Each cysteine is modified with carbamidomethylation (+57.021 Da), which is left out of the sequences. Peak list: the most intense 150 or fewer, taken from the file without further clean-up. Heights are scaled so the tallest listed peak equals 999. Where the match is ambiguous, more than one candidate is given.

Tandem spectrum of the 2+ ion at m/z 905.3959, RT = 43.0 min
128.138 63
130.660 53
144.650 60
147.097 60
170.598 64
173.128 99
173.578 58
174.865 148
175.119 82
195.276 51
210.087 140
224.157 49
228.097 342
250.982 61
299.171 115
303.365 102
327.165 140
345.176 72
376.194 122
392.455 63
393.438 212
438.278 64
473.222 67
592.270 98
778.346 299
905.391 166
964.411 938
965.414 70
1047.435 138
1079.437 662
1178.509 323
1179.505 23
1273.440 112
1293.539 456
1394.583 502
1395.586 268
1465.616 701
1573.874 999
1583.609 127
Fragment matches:
ion	m/z
y1+ +R	175.119
y3+ +SN	376.194
y5+ +SE	592.270
y6+ +W	778.346
y8+ +GE	964.411
y9+ +N(deam)	1079.437
y10+ +V	1178.509
y11+ +D	1293.539
y12+ +T	1394.583
y13+ +A	1465.616
b4+	345.176
b3-H2O+	228.097
b4-H2O+	327.165
precursor++	905.391
y8+ isotope	965.414
y10+ isotope	1179.505
y12+ isotope	1395.586
Proposed sequence: GSTVATDVN(deam)GEWSESNR (0.99)
Formula: C73H112N22O32; Theoretical neutral mass: 1808.7813 Da; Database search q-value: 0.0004

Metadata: Organism: Schistosoma mansoni. Digested with trypsin. For these measurements the instrument was Q Exactive HF.